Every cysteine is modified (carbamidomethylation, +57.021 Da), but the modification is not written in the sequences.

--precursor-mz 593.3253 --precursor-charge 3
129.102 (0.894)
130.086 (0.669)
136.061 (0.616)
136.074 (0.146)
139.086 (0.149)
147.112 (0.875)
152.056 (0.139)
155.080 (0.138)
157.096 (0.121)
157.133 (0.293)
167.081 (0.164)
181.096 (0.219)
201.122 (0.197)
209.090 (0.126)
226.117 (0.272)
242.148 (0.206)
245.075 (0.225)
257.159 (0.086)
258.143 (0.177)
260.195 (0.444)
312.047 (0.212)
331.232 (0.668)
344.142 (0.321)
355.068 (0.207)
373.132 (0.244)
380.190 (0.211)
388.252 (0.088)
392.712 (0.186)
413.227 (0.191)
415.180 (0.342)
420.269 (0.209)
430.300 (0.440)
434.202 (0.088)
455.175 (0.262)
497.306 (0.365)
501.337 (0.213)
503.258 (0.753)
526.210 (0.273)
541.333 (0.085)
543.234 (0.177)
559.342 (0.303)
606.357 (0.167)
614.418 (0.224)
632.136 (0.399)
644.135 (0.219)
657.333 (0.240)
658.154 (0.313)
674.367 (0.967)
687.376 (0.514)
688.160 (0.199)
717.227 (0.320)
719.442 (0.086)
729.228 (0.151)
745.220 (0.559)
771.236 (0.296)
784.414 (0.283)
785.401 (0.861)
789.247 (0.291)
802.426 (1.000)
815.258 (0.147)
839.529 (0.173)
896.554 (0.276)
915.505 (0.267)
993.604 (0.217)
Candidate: ALPT(ph)PPGAPGPQIILQK - 90%
Modifications: phosphorylation on T4
Elemental formula: C79H133N20O24P
Precursor mass error: +0.1 ppm
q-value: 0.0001
Source protein: WAS/WASL-interacting protein family member 3 (Wipf3, Q9Z0G8)
Residues: 356-372
Measured neutral mass: 1776.954 Da
Stretches of unproven order: A1-A8, P11-Q12, L15-Q16
Annotated peaks: y(1) (147.112) | y(3) (388.252) | y(4) (501.337) | y(5) (614.418) | y(7) (839.529) | y(7)++ (420.269) | y(8) (896.554) | y(9) (993.604) | y(9)++ (497.306) | y(1)-H2O (129.102) | y(1)-NH3 (130.086) | y(2)-H2O (257.159) | y(2)-NH3 (258.143) | b(8)-H3PO4 (687.376) | a(2) (157.133) | internal PGA (226.117) | internal PGPQ (380.190) | internal PGPQII (606.357)

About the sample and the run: Organisms in this study: Macaca mulatta and Rattus norvegicus. The proteins had been digested by trypsin. Note that the instrument was Q Exactive.